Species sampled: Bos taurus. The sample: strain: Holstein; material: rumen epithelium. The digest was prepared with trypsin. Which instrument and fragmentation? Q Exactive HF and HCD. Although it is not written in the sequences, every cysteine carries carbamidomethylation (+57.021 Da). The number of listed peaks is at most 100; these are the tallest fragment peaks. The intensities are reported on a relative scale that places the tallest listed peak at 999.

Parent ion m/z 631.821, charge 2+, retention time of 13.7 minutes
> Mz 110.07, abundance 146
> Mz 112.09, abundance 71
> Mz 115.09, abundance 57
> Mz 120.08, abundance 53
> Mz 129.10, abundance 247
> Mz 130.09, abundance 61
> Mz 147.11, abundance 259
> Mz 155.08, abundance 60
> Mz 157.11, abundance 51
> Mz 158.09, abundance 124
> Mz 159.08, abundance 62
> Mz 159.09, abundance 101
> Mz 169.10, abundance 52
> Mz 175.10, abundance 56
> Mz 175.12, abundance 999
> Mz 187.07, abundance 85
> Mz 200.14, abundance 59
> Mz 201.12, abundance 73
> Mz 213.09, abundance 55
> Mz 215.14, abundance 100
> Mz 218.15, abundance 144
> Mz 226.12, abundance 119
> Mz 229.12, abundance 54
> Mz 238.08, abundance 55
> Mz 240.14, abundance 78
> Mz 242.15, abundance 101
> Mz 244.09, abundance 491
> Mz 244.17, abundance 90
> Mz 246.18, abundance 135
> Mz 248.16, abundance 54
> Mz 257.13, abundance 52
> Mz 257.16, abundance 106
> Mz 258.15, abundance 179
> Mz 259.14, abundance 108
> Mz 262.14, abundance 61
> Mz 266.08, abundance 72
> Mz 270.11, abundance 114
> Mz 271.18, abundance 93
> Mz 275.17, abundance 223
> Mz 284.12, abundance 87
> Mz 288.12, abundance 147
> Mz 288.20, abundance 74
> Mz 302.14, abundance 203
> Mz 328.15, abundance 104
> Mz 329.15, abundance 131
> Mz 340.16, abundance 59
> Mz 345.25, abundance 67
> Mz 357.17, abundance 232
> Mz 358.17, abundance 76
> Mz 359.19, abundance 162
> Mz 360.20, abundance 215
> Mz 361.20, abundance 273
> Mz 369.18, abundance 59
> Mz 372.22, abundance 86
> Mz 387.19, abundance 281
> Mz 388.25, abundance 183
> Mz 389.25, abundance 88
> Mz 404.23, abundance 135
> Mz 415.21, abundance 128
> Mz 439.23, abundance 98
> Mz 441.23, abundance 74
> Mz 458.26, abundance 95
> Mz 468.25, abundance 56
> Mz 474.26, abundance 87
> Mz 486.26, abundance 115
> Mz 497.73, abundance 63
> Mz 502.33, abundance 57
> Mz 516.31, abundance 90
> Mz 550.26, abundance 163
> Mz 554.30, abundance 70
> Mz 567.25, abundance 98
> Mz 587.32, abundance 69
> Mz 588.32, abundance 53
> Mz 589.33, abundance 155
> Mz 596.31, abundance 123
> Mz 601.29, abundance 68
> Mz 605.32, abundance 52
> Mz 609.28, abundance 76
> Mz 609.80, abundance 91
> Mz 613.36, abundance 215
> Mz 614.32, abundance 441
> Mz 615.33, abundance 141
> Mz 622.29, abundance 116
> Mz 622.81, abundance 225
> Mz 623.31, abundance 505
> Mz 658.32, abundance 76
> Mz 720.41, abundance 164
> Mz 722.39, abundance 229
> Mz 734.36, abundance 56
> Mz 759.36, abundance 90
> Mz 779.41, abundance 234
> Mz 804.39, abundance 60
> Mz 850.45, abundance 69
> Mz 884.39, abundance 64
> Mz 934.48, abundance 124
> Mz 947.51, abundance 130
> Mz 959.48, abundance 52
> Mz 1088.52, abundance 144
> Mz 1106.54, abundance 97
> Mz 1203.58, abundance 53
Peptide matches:
  RGDTVETLSER (99%)
PTMs: none
Share of listed intensity explained: 22%
Backbone bonds with an ion: 7 of 10
Protein: Trifunctional purine biosynthetic protein adenosine-3 (GART, Q59A32)
Protein positions: 965-975
Taxon: Bos taurus
Observed mass: 1261.627 Da
Residues whose order the peaks leave open: G2-D3, T4-V5, L8-S9
Assigned peaks:
m/z 112.09: immonium R-NH3
m/z 157.11: y1-H2O
m/z 158.09: y1-NH3
m/z 175.12: y1
m/z 329.15: b3
m/z 587.32: y5-H2O
m/z 605.32: y5
m/z 622.81: precursor-H2O 2+
m/z 623.31: precursor-NH3 2+
m/z 658.32: b6
m/z 734.36: y6
m/z 759.36: b7
m/z 934.48: y8
m/z 959.48: b9
m/z 1088.52: b10
m/z 1106.54: y10